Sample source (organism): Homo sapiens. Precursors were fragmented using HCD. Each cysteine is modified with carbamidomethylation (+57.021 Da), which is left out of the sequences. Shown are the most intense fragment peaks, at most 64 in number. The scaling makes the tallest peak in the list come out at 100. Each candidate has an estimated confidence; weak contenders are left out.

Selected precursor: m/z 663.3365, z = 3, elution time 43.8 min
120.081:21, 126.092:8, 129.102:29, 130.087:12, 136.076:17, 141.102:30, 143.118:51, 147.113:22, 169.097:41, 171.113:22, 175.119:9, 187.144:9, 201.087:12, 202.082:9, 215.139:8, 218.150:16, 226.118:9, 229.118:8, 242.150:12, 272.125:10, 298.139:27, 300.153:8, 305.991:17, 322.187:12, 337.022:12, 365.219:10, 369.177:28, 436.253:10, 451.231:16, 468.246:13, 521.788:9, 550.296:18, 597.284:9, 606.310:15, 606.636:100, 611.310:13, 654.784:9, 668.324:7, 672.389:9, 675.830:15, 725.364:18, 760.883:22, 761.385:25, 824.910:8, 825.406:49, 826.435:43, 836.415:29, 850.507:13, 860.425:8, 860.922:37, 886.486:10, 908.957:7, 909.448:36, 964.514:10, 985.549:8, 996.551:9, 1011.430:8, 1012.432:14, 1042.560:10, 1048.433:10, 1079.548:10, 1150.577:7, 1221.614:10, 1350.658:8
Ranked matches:
- GLPAEAVEAAN[Deamidated]KGDVEAFAK (prob. 0.99)
PTMs: deamidation on N11 | Formula: C87H138N22O31 | Monoisotopic mass: 1986.9898 Da | Mass error: -1.1 ppm | Explained intensity: 69% | Bonds covered: 15 of 19 | Species: Homo sapiens
Peak annotations:
147.113	y1
218.150	y2
365.219	y3
436.253	y4
836.415	y8
964.514	y9
1079.548	y10
1150.577	y11
1221.614	y12
611.310	y12^2+
1350.658	y13
675.830	y13^2+
725.364	y14^2+
760.883	y15^2+
825.406	y16^2+
860.922	y17^2+
909.448	y18^2+
606.636	y18^3+
171.113	b2
468.246	b5
129.102	y1-H2O
130.087	y1-NH3
761.385	y7-H2O
143.118	a2
141.102	int. PA-CO
169.097	int. PA
201.087	int. AE
229.118	int. VE
272.125	int. AEA
298.139	int. PAE
300.153	int. EAV
369.177	int. PAEA
597.284	int. PAEAVE
120.081	immonium F